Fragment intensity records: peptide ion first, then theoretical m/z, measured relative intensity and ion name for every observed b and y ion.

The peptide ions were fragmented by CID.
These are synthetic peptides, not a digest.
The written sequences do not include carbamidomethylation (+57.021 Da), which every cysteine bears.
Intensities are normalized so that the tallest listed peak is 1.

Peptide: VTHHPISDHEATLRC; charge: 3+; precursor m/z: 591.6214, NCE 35
1) 649.812 1.00 y11 2+
2) 718.341 0.56 y12 2+
3) 620.318 0.32 y5
4) 749.361 0.20 y6
5) 443.714 0.15 y7 2+
6) 475.241 0.14 b4
7) 549.281 0.14 y4
8) 577.273 0.14 b10 2+
9) 512.752 0.13 b9 2+
10) 887.437 0.12 b8
11) 786.870 0.11 y13 2+
12) 544.743 0.10 y9 2+
13) 338.182 0.09 b3
14) 275.144 0.08 y4 2+
15) 444.222 0.07 b8 2+
16) 448.234 0.06 y3
17) 886.420 0.06 y7
18) 612.791 0.05 b11 2+
19) 797.908 0.05 b14 2+
20) 572.294 0.03 b5
21) 335.150 0.03 y2
22) 1088.479 0.03 y9
23) 685.378 0.03 b6
24) 501.227 0.03 y8 2+
25) 1201.563 0.02 y10
26) 1298.616 0.02 y11
27) 837.394 0.02 y14 2+
28) 601.285 0.02 y10 2+
29) 663.315 0.02 b12 2+
30) 179.048 0.02 y1
31) 1001.447 0.01 y8
32) 201.123 0.01 b2
33) 1024.496 0.01 b9
34) 772.410 0.01 b7
35) 375.184 0.01 y6 2+
36) 343.193 0.01 b6 2+
37) 238.124 0.01 b4 2+
38) 168.078 0.01 y2 2+
39) 1224.576 0.01 b11
40) 1325.623 0.01 b12

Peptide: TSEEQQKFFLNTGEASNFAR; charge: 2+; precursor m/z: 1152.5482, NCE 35
1) 1326.644 1.00 y12
2) 1473.712 0.97 y13
3) 1066.491 0.79 y10
4) 1179.575 0.63 y11
5) 952.448 0.36 y9
6) 851.401 0.35 y8
7) 1601.807 0.34 y14
8) 978.453 0.30 b8
9) 1125.521 0.28 b9
10) 665.337 0.24 y6
11) 993.987 0.19 y17 2+
12) 1238.605 0.18 b10
13) 594.299 0.12 y5
14) 1729.866 0.10 y15
15) 703.289 0.10 b6
16) 1352.648 0.10 b11
17) 831.384 0.09 b7
18) 1639.760 0.08 b14
19) 929.466 0.06 y16 2+
20) 794.379 0.06 y7
21) 1058.508 0.05 y18 2+
22) 575.231 0.05 b5
23) 507.267 0.05 y4
24) 1453.696 0.04 b12
25) 393.224 0.04 y3
26) 1710.797 0.04 b15
27) 447.172 0.04 b4
28) 801.407 0.04 y14 2+
29) 865.436 0.04 y15 2+
30) 1102.024 0.03 y19 2+
31) 820.384 0.02 b14 2+
32) 1797.829 0.02 b16
33) 1911.872 0.02 b17
34) 956.440 0.02 b17 2+
35) 1510.717 0.02 b13
36) 1857.924 0.01 y16
37) 899.418 0.01 b16 2+
38) 727.352 0.01 b12 2+
39) 533.749 0.01 y10 2+
40) 1029.974 0.01 b18 2+
41) 590.291 0.01 y11 2+
42) 855.902 0.01 b15 2+
43) 1986.967 0.01 y17
44) 737.360 0.01 y13 2+

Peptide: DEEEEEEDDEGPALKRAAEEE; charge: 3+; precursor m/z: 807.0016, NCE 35
1) 1087.964 1.00 y19 2+
2) 958.921 0.98 y17 2+
3) 894.400 0.87 y16 2+
4) 1023.443 0.85 y18 2+
5) 829.879 0.65 y15 2+
6) 765.358 0.36 y14 2+
7) 585.809 0.17 y11 2+
8) 503.162 0.14 b4
9) 650.331 0.11 y12 2+
10) 761.247 0.11 b6
11) 632.205 0.11 b5
12) 1136.472 0.10 b20 2+
13) 707.844 0.10 y13 2+
14) 374.119 0.09 b3
15) 245.077 0.09 b2
16) 1005.317 0.07 b8
17) 1071.951 0.06 b19 2+
18) 557.299 0.06 y10 2+
19) 890.290 0.06 b7
20) 1007.430 0.03 b18 2+
21) 416.712 0.02 y7 2+
22) 1249.386 0.02 b10
23) 1016.537 0.02 y9
24) 473.254 0.02 y8 2+
25) 1306.408 0.01 b11
26) 1120.344 0.01 b9
27) 945.500 0.01 y8
28) 704.321 0.01 y6
29) 936.393 0.01 b16 2+
30) 1170.611 0.01 y11
31) 832.416 0.01 y7
32) 1299.654 0.01 y12
33) 277.103 0.01 y2
34) 477.183 0.01 y4
35) 508.772 0.01 y9 2+
36) 548.220 0.01 y5
37) 1414.681 0.01 y13
38) 1152.485 0.01 y20 2+
39) 858.342 0.01 b15 2+
40) 1474.498 0.01 b13
41) 1113.590 0.01 y10
42) 1587.582 0.01 b14
43) 406.146 0.01 y3
44) 1403.460 0.01 b12

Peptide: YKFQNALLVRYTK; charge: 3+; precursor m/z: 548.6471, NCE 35
1) 676.888 1.00 y11 2+
2) 603.354 0.14 y10 2+
3) 539.308 0.11 b9 2+
4) 539.324 0.11 y9 2+
5) 779.477 0.10 y6
6) 292.166 0.09 b2
7) 666.393 0.09 y5
8) 740.935 0.08 y12 2+
9) 749.414 0.06 b12 2+
10) 752.373 0.04 b6
11) 439.234 0.04 b3
12) 567.293 0.03 b4
13) 567.325 0.03 y4
14) 390.242 0.03 y6 2+
15) 892.561 0.03 y7
16) 865.457 0.03 b7
17) 446.784 0.02 y7 2+
18) 617.359 0.02 b10 2+
19) 698.890 0.02 b11 2+
20) 1077.609 0.02 b9
21) 1077.641 0.02 y9
22) 482.303 0.02 y8 2+
23) 248.160 0.01 y2
24) 376.690 0.01 b6 2+
25) 333.700 0.01 y5 2+
26) 411.224 0.01 y3
27) 681.336 0.01 b5
28) 978.541 0.01 b8
29) 963.599 0.01 y8
30) 489.774 0.01 b8 2+
31) 433.232 0.01 b7 2+
32) 284.150 0.01 b4 2+
33) 284.166 0.01 y4 2+
34) 341.171 0.01 b5 2+
35) 206.116 0.01 y3 2+

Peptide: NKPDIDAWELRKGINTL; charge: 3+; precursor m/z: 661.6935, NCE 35
1) 870.968 1.00 y15 2+
2) 764.928 0.09 y13 2+
3) 650.872 0.05 y11 2+
4) 822.441 0.03 y14 2+
5) 457.793 0.03 y8 2+
6) 243.145 0.02 b2
7) 683.336 0.02 b6
8) 754.373 0.02 b7
9) 708.386 0.02 y12 2+
10) 818.944 0.01 b14 2+
11) 645.393 0.01 y6
12) 568.309 0.01 b5
13) 733.891 0.01 b12 2+
14) 801.494 0.01 y7
15) 940.452 0.01 b8
16) 914.578 0.01 y8
17) 1300.737 0.01 y11
18) 615.354 0.01 y10 2+
19) 455.225 0.01 b4
20) 875.965 0.01 b15 2+
21) 1043.621 0.01 y9
22) 1069.495 0.01 b9
23) 591.793 0.01 b10 2+
24) 935.015 0.01 y16 2+
25) 517.298 0.01 y5
26) 535.251 0.01 b9 2+
27) 522.314 0.01 y9 2+
28) 1229.700 0.01 y10
29) 762.402 0.01 b13 2+
30) 401.251 0.01 y7 2+
31) 233.150 0.01 y2
32) 470.730 0.01 b8 2+
33) 347.193 0.01 y3
34) 323.200 0.01 y6 2+
35) 460.277 0.01 y4
36) 228.116 0.01 b4 2+
37) 340.198 0.01 b3
38) 342.172 0.01 b6 2+
39) 1182.579 0.01 b10
40) 1415.764 0.01 y12
41) 1643.875 0.01 y14

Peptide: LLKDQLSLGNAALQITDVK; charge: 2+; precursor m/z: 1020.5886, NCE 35
1) 1129.621 1.00 y11
2) 1329.737 0.89 y13
3) 907.505 0.62 y17 2+
4) 911.556 0.52 b8
5) 1242.705 0.41 y12
6) 711.440 0.40 b6
7) 887.520 0.36 y8
8) 1794.996 0.30 b17
9) 816.483 0.30 y7
10) 958.557 0.25 y9
11) 1337.779 0.25 b13
12) 1442.821 0.25 y14
13) 1072.600 0.23 y10
14) 703.398 0.23 y6
15) 575.340 0.22 y5
16) 1578.921 0.22 b15
17) 1465.837 0.20 b14
18) 1224.695 0.20 b12
19) 798.472 0.20 b7
20) 462.256 0.20 y4
21) 1685.907 0.19 y16
22) 898.002 0.18 b17 2+
23) 1153.658 0.16 b11
24) 968.578 0.14 b9
25) 470.297 0.14 b4
26) 1570.880 0.14 y15
27) 947.536 0.13 b18 2+
28) 1082.620 0.12 b10
29) 843.457 0.11 y16 2+
30) 964.047 0.08 y18 2+
31) 598.356 0.08 b5
32) 1679.969 0.07 b16
33) 361.208 0.06 y3
34) 355.270 0.06 b3
35) 669.393 0.05 b13 2+
36) 840.488 0.05 b16 2+
37) 733.422 0.03 b14 2+
38) 1894.064 0.03 b18
39) 565.314 0.02 y11 2+
40) 577.332 0.02 b11 2+
41) 665.372 0.02 y13 2+
42) 536.803 0.01 y10 2+
43) 1814.002 0.01 y17

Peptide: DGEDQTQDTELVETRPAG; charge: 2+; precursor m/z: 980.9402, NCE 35
1) 630.321 1.00 y6
2) 1331.560 0.45 b12
3) 501.278 0.23 y5
4) 729.389 0.21 y7
5) 842.473 0.18 y8
6) 1232.491 0.13 b11
7) 1315.649 0.13 y12
8) 1187.590 0.13 y11
9) 400.230 0.11 y4
10) 943.424 0.10 b17 2+
11) 1717.751 0.09 b15
12) 1119.407 0.09 b10
13) 1072.563 0.08 y10
14) 1460.602 0.08 b13
15) 1416.697 0.07 y13
16) 889.317 0.07 b8
17) 971.516 0.05 y9
18) 1544.755 0.04 y14
19) 774.290 0.04 b7
20) 646.231 0.04 b6
21) 1561.650 0.04 b14
22) 859.379 0.03 b15 2+
23) 907.906 0.02 b16 2+
24) 545.184 0.02 b5
25) 894.916 0.02 y16 2+
26) 923.427 0.01 y17 2+
27) 594.299 0.01 y11 2+
28) 990.365 0.01 b9
29) 830.395 0.01 y15 2+
30) 486.261 0.01 y9 2+
31) 417.125 0.01 b4
32) 658.328 0.01 y12 2+
33) 302.098 0.01 b3
34) 536.785 0.01 y10 2+